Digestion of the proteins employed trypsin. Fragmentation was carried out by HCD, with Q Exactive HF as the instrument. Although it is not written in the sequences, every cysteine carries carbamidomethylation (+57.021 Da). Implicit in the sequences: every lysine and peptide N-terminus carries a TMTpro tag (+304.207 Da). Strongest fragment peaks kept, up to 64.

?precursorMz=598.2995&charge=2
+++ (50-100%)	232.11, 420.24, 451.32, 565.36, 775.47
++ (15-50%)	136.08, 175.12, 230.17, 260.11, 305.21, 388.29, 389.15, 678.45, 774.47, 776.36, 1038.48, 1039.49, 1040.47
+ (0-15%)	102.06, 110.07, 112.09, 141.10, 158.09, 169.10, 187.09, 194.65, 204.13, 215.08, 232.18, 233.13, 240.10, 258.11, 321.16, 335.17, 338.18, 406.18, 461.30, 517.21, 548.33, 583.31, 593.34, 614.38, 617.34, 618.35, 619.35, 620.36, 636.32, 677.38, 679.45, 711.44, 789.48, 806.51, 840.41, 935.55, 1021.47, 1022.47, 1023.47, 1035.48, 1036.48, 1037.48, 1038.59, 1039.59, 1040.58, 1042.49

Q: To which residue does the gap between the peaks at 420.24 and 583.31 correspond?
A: That is a gap of 163.07, so it matches tyrosine (Y) (residue mass 163.06).

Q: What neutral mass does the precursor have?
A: 1194.584 Da. Working: subtract the proton mass 1.00728 from the m/z, then multiply by 2.

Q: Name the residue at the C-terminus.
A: R, arginine.

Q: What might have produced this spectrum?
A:
  DYSSTYR (high, 95%)

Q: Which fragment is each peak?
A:
- 175.12: y1+ +R
- 338.18: y2+ +Y
- 776.36: y6+
- 420.24: b1+ +D
- 583.31: b2+ +Y
- 158.09: y1-NH3+
- 321.16: y2-NH3+
- 840.41: b5-H2O+
- 112.09: imm. R-NH3
- 136.08: imm. Y
- 305.21: intact tag